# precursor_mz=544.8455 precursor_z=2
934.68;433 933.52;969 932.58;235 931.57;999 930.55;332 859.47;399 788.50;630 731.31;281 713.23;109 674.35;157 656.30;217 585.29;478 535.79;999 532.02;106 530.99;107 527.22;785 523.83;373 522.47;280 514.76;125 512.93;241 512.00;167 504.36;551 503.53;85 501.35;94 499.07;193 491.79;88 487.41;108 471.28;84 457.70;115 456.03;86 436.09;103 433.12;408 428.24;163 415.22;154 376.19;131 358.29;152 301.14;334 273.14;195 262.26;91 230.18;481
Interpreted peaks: y1 = 376.19; y2 = 433.12; y3 = 504.36; y4 = 674.35; y5 = 731.31; y6 = 788.50; b1 = 301.14; b3 = 415.22; b4 = 585.29; b5 = 656.30; b6 = 713.23; a1 = 273.14; b2 or y1-H2O = 358.29; precursor-H2O^2 = 535.79
First choice: (tmt)-AGGK(ac)AGK(tmt)
Match confidence: high
Elemental formula: C42[13C]8H87N11[15N]2O13; Bonds covered: 6 of 6; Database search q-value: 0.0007; Neutral mass: 1087.676 Da; Order taken from the database: none

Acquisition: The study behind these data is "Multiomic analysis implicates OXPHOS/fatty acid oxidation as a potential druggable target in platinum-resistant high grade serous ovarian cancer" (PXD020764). The sample under study is from Homo sapiens. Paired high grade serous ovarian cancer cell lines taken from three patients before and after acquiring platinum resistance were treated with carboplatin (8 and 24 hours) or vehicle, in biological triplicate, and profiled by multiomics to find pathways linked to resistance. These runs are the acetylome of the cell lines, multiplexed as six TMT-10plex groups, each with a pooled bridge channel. Experimental condition: material: cells; health: high grade serous ovarian cancer; extract: acetyl-lysine peptide enrichment (acetylome); multiplexed conditions: cell line pairs (platinum-sensitive and resistant), carboplatin 8 h, 24 h or vehicle, plus bridge channel. Cleavage enzyme: trypsin. Data were collected with CID fragmentation on Orbitrap Fusion. Fragment m/z values are accurate only to about 0.5.